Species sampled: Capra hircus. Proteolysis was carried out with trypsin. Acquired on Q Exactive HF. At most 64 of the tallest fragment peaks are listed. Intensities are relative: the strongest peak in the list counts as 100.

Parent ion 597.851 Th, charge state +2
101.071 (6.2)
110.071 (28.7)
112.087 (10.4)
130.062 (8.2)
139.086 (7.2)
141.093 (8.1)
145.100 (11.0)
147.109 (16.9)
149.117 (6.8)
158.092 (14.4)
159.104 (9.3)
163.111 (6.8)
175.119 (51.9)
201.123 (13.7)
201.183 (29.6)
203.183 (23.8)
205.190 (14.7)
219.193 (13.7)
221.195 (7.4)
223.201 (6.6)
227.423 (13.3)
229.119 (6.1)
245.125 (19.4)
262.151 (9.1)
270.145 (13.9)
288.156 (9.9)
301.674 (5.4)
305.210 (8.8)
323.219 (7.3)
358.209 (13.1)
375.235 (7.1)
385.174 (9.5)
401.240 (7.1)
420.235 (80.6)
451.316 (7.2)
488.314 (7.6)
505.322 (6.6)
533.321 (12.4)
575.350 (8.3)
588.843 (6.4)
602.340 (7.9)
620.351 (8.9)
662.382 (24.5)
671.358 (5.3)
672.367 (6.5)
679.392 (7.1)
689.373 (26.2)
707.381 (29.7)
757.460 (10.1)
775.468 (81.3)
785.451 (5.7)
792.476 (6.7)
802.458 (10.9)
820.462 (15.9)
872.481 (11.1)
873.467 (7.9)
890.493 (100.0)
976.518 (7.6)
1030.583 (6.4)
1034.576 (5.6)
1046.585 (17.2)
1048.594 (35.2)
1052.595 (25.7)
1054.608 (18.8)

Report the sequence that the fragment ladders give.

A precursor at m/z 597.851 with charge 2+ means a neutral mass of 1193.687 Da.

y series, read from the C-terminus, beginning at water plus a proton (19.018):
y1 175.119: +156.101 = R
y2 262.151: +87.032 = S
y3 375.235: +113.084 = L/I
y4 488.314: +113.079 = L/I
y5 575.350: +87.036 = S
y6 662.382: +87.032 = S
y7 775.468: +113.086 = L/I
Gap from the last y ion to MH+: 419.23 = D with the terminal +304.21

With a proton (1.007) as the starting point, the b ladder from the N-terminus reads:
b1 420.235: +419.228 = D with the terminal +304.21
b2 533.321: +113.086 = L/I
b3 620.351: +87.030 = S
b4 707.381: +87.030 = S
b5 820.462: +113.081 = L/I
From the last b ion to the whole peptide (MH+, less water): 356.22 = an open gap

Spectrum assigned to (itraq8)-DISSLLSR (calc. 1193.692 Da). These steps cannot tell L from I.

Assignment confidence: 99%
Marked peaks:
| m/z | ion |
|---|---|
| 775.468 | y7 |
| 420.235 | b1 |
| 175.119 | y1 |
| 707.381 | b4 |
| 689.373 | b4-H2O |
| 662.382 | y6 |
| 245.125 | y2-NH3 |
| 820.462 | b5 |
| 158.092 | y1-NH3 |
| 270.145 | internal ISS-H2O |
| 201.123 | internal IS |
| 358.209 | y3-NH3 |
| 533.321 | b2 |
| 802.458 | b5-H2O |
| 112.087 | immonium R-NH3 |
| 757.460 | y7-H2O |
| 288.156 | internal ISS |
| 262.151 | y2 |
| 620.351 | b3 |
| 305.210 | cleaved tag |
| 575.350 | y5 |
| 602.340 | b3-H2O |
| 488.314 | y4 |
| 375.235 | y3 |
| 401.240 | internal ISSL |
| 679.392 | a4 |
| 792.476 | a5 |
| 505.322 | a2 |
| 588.843 | parent-H2O 2+ |